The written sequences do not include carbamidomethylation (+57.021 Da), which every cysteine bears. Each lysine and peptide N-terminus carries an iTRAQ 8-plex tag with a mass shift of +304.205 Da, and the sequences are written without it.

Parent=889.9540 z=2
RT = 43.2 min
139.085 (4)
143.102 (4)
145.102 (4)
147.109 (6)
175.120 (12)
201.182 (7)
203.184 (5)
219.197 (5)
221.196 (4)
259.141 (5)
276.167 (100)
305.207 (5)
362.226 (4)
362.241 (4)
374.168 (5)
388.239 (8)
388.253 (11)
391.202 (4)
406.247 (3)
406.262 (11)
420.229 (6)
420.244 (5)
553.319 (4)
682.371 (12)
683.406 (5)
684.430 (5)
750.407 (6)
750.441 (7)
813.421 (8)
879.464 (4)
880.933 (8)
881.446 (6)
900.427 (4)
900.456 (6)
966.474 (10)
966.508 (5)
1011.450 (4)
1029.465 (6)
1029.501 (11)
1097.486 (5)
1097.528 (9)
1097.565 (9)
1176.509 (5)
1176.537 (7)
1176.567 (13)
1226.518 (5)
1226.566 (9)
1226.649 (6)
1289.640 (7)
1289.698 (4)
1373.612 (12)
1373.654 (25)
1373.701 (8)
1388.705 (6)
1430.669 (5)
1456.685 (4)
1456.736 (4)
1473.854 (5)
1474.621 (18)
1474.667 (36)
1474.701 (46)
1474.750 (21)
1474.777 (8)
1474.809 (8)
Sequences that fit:
- TFEMSEFIVDTR (firm)
PTMs: only the fixed ones
Calculated mass: 1777.8863 Da
Explained intensity: 45%
Bond coverage: 11 of 11
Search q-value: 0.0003
From protein: Calponin-homology (CH) domain-containing protein (FLNB, A0ABI7YC43)
Location: 2048-2059
Organism: Felis catus
Precursor neutral mass: 1777.893 Da
Assigned peaks: 276.167 [y2+]; 1373.654 [y11+]; 1176.567 [b7+]; 682.371 [b3+]; 175.120 [y1+]; 1029.501 [b6+]; 406.262 [b1+]; 966.474 [y8+]; 1097.528 [y9+]; 1226.566 [y10+]; 813.421 [b4+]; 880.933 [prec-H2O++]; 1289.640 [b8+]; 750.407 [y6+]; 1388.705 [b9+]; 881.446 [prec-NH3++]; 900.456 [b5+]; 259.141 [y2-NH3+]; 374.168 [y3-NH3+]; 879.464 [y7+]; 553.319 [b2+]

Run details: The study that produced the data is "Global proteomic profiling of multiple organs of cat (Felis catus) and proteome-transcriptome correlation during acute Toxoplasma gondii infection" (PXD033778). Species sampled: Felis catus. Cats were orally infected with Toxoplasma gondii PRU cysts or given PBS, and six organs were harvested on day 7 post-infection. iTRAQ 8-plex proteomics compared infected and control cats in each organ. Sample details: time: 7 days post-infection. Digestion protease: trypsin. Source instrument: TripleTOF 5600.